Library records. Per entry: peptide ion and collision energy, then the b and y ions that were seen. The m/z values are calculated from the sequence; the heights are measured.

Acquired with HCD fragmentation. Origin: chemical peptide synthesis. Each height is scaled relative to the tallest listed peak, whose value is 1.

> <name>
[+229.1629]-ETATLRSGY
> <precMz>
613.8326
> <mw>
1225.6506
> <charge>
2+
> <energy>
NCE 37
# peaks
182.081,"0.45" (y1)
239.103,"0.28" (y2)
326.135,"0.10" (y3)
359.213,"0.45" (b1)
451.269,"0.55" (b6²⁺)
460.260,"0.24" (b2)
482.236,"0.10" (y4)
494.785,"0.07" (b7²⁺)
523.296,"0.21" (b8²⁺)
531.298,"0.52" (b3)
595.320,"0.10" (y5)
632.345,"1.00" (b4)
696.367,"0.10" (y6)
745.429,"0.34" (b5)
767.405,"0.17" (y7)
868.452,"0.52" (y8)

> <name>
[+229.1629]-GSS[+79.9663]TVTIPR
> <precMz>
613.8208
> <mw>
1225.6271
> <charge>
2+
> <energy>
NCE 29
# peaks
175.119,"0.21" (y1)
272.172,"1.00" (y2)
287.192,"0.07" (b1)
374.224,"0.07" (b2)
385.256,"0.32" (y3)
486.303,"0.48" (y4)
541.222,"0.07" (b3)
585.372,"0.12" (y5)
642.270,"0.02" (b4)
686.420,"0.42" (y6)
741.338,"0.13" (b5)
955.470,"0.10" (b7)

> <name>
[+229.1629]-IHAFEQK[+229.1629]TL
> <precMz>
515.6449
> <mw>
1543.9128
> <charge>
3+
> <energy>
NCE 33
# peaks
132.102,"0.05" (y1)
233.150,"0.17" (y2)
240.660,"0.93" (b2²⁺)
276.179,"0.95" (b3²⁺)
343.254,"0.31" (b1)
349.713,"0.43" (b4²⁺)
359.737,"0.02" (y4²⁺)
414.234,"0.75" (b5²⁺)
478.264,"0.38" (b6²⁺)
480.313,"1.00" (b2)
551.350,"1.00" (b3)
590.407,"0.58" (y3)
656.893,"0.18" (b7²⁺)
698.419,"0.24" (b4)
707.416,"0.02" (b8²⁺)
718.466,"0.51" (y4)
827.461,"0.22" (b5)
847.509,"0.43" (y5)
994.577,"0.12" (y6)
1065.614,"0.02" (y7)

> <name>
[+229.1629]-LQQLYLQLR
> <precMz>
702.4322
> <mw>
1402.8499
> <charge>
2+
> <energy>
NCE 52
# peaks
175.119,"1.00" (y1)
288.203,"0.16" (y2)
343.254,"0.83" (b1)
416.262,"0.07" (y3)
471.313,"0.79" (b2)
529.346,"0.05" (y4)
599.371,"0.88" (b3)
692.409,"0.04" (y5)
712.456,"0.30" (b4)
805.493,"0.02" (y6)
875.519,"0.07" (b5)
933.552,"0.01" (y7)
1061.610,"0.01" (y8)

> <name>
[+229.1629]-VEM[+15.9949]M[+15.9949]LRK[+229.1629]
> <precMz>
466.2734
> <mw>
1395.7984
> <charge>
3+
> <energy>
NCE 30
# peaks
266.692,"0.07" (y2²⁺)
323.234,"0.38" (y3²⁺)
329.239,"0.30" (b1)
376.276,"0.97" (y1)
396.752,"0.11" (y4²⁺)
458.281,"1.00" (b2)
470.270,"0.16" (y5²⁺)
511.272,"0.03" (b6²⁺)
534.791,"0.07" (y6²⁺)
605.317,"0.31" (b3)
752.352,"0.12" (b4)

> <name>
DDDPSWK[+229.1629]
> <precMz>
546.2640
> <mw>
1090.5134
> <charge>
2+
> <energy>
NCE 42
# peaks
231.061,"0.29" (b2)
346.088,"0.10" (b3)
373.724,"0.04" (y4²⁺)
376.276,"1.00" (y1)
443.141,"0.02" (b4)
562.355,"0.59" (y2)
649.387,"0.64" (y3)
746.440,"0.17" (y4)